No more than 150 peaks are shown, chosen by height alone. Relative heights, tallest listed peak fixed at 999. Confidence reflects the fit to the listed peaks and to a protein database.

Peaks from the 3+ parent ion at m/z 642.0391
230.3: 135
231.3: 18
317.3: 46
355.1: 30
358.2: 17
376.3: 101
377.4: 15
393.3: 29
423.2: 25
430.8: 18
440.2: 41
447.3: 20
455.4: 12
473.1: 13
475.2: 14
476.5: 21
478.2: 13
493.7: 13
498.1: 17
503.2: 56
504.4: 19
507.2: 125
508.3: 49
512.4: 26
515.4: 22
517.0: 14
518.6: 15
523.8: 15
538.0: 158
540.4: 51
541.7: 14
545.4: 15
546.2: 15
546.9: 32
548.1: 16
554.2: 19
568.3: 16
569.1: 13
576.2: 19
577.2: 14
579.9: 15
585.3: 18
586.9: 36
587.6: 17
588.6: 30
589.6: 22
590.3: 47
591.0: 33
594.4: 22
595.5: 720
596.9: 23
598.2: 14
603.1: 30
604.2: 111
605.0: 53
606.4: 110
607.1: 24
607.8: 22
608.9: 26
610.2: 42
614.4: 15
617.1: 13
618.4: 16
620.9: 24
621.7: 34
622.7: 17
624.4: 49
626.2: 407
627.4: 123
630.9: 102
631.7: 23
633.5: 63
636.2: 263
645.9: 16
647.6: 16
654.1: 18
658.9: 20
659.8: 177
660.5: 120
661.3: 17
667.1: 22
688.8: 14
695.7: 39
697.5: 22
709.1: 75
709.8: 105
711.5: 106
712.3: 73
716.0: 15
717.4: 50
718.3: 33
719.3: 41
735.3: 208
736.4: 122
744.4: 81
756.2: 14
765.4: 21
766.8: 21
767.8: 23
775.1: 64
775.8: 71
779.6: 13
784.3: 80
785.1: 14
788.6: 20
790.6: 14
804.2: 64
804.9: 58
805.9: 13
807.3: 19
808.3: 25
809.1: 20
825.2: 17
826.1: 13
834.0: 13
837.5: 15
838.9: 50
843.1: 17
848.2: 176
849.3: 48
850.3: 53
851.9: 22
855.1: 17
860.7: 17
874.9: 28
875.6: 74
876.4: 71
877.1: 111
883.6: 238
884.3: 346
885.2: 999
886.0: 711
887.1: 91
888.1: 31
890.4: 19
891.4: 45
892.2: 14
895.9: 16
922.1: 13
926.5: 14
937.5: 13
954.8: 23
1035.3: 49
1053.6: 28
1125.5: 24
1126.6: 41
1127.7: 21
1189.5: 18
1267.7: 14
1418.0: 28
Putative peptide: (tmt)-SGETLK(tmt)DEVMK(tmt) (99%)
Calculated mass: 1923.0955 Da
Error: -0.0 ppm
Matched intensity: 28%
Backbone bonds with an ion: 8 of 10
Observed mass: 1923.095 Da
Specificity: one end was not made by the enzyme
Order not shown by the fragments: G2-E3, L5-K6
Annotated peaks: 595.5 is b7^2 | 636.2 is p-H2O^3 | 735.3 is y4 | 659.8 is b8^2 | 538.0 is b6^2 | 507.2 is y2 | 736.4 is y4+i | 604.2 is b4 | 606.4 is y3 | 711.5 is y8^2 | 709.8 is b9^2 | 376.3 is y1 | 503.2 is b3 | 850.3 is y5 | 605.0 is b4+i | 508.3 is y2+i | 317.3 is b1 | 504.4 is b3+i | 377.4 is y1+i

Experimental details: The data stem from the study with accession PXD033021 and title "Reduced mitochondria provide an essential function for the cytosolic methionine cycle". organism=Paratrimastix pyriformis. Sample conditions: material: cells; tmt channels: differential centrifugation subcellular fractions (LOPIT). Proteins were proteolysed with trypsin. Instrument used: Orbitrap Fusion. Fragmentation used: CID. Fragment masses are of low resolution, good to about 0.5 m/z.